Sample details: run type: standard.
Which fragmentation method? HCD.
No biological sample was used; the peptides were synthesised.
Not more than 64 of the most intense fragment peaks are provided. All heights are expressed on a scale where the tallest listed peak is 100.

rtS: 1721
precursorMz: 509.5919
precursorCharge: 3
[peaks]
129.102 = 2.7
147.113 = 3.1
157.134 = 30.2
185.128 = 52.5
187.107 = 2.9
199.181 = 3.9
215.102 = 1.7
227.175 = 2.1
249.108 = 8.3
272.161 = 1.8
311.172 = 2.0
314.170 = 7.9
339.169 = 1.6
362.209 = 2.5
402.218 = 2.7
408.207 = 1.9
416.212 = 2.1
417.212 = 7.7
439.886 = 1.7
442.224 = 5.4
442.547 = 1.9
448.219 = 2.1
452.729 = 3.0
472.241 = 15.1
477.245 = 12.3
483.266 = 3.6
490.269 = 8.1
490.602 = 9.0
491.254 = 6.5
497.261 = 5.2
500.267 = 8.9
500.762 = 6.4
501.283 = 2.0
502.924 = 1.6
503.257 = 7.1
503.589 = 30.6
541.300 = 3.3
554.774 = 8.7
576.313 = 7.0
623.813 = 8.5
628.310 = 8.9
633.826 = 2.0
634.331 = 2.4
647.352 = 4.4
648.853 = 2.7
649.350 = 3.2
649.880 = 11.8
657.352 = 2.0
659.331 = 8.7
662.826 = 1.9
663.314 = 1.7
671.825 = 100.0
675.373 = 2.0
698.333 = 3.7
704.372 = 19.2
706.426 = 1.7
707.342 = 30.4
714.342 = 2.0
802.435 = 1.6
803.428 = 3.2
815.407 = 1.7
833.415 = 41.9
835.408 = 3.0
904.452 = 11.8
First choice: LASFDSSGKLVC(cam)SR [probable]
Elemental formula: C64H107N19O22S | Theoretical neutral mass: 1525.7559 Da | Bond coverage: 6 of 13 | Measured neutral mass: 1525.754 Da
Interpreted peaks: a2 = 157.13 | b2 = 185.13 | b3 = 272.16 | y12^3 = 448.22 | y9^2 = 497.26 | int(KLVC(cam)) = 501.28 | prec-H2O^3 = 503.59 | y10^2 = 554.77 | y11^2 = 628.31 | y5 = 634.33 | y12-H2O^2 = 662.83 | y12-NH3^2 = 663.31 | y12^2 = 671.83 | y13-H2O^2 = 698.33 | y13^2 = 707.34